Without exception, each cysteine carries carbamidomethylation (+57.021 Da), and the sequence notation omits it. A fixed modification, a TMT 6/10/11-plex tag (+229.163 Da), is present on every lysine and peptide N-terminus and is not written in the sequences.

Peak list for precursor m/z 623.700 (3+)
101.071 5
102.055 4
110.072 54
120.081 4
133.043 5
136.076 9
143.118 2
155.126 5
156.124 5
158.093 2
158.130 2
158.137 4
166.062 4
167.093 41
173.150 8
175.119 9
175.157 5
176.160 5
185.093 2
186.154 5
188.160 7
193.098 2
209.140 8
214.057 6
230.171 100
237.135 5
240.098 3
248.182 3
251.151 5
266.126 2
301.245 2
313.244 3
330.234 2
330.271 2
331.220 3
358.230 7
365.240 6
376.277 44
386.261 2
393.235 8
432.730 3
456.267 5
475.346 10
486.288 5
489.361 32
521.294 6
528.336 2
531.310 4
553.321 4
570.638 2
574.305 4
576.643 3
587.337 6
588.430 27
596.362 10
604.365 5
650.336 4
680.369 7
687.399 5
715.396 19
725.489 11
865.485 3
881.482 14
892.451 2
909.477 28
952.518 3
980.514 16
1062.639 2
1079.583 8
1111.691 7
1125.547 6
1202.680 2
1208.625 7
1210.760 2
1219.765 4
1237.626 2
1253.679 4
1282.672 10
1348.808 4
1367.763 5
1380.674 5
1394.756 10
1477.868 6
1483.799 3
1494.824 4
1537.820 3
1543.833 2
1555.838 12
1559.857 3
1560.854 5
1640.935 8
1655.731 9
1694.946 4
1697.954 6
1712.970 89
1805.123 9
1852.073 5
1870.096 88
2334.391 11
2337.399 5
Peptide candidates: {"YQECNKIVK": "90%"}
PTMs: only the fixed ones | Elemental formula: C75[13C]12H144N17[15N]3O22S | Monoisotopic mass: 1868.0798 Da | Intensity explained: 25% | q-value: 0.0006 | Organism: Homo sapiens | Neutral mass: 1868.078 Da
Labelled peaks: 376.277 y1 | 475.346 y2 | 588.430 y3 | 1219.765 y6 | 1348.808 y7 | 393.235 b1 | 521.294 b2 | 650.336 b3 | 1394.756 b7 | 365.240 a1 | 101.071 Imm-Q | 102.055 Imm-E | 133.043 Imm-C(cam) | 136.076 Imm-Y | 230.171 tag ion

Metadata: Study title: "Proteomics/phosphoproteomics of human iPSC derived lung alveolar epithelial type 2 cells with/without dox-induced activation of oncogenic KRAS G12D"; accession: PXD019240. Taxon: Homo sapiens. Recorded for this sample: strain: iPSC line with NKX2-1 GFP and SFTPC tdTomato reporters; material: iPSC-derived alveolar epithelial type 2 cells; genotype: doxycycline-inducible KRAS G12D in AAVS1; extract: whole proteome; tmt mix: doxycycline vs vehicle. The protein sample was treated with trypsin for digestion. Mass spectrometer used: Q Exactive HF-X. These are deconvoluted peaks, so an ion of higher charge, the precursor included, can appear at its 1+ m/z.